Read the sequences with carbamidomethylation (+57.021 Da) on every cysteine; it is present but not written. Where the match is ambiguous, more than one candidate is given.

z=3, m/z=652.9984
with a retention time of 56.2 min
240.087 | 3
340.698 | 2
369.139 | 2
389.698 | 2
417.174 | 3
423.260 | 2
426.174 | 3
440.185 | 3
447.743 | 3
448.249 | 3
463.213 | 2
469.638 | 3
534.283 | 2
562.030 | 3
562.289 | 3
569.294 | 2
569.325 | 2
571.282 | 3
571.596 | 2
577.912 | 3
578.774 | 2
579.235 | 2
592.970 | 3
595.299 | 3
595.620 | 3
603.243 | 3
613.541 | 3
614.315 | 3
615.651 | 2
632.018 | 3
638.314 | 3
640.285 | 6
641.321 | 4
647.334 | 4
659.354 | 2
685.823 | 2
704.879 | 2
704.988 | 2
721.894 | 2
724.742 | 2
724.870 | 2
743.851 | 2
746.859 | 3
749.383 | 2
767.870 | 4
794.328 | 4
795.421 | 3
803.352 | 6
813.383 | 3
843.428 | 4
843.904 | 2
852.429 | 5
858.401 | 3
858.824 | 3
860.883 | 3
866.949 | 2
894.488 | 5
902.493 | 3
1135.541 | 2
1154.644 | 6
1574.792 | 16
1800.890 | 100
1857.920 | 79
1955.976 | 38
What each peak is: {"y5++": 340.698, "y6-NH3++": 389.698, "y3": 423.260, "y7++": 447.743, "y4-H2O": 534.283, "b6": 640.285, "precursor-NH3+++": 647.334, "y10++": 659.354, "b13++": 767.870, "int PEQEYF": 794.328, "y6": 795.421, "b7": 803.352, "y13-H2O++": 843.428, "y13-NH3++": 843.904, "y13++": 852.429, "y7": 894.488, "y9": 1154.644, "y12": 1574.792, "y14": 1800.890, "y15": 1857.920}
Proposed peptide: VGPEQEYFLVDKELYK (99%)
Mods: none
Elemental formula: C92H137N19O28
Explained intensity: 63%
Cleavages seen: 10 of 15
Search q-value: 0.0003
Measured neutral mass: 1955.973 Da
Peptide ends: one end was not made by the enzyme
Residues the ladder does not order: Q5-E6, F8-L9, K12-E13, L14-K16

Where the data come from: The sample was digested using trypsin.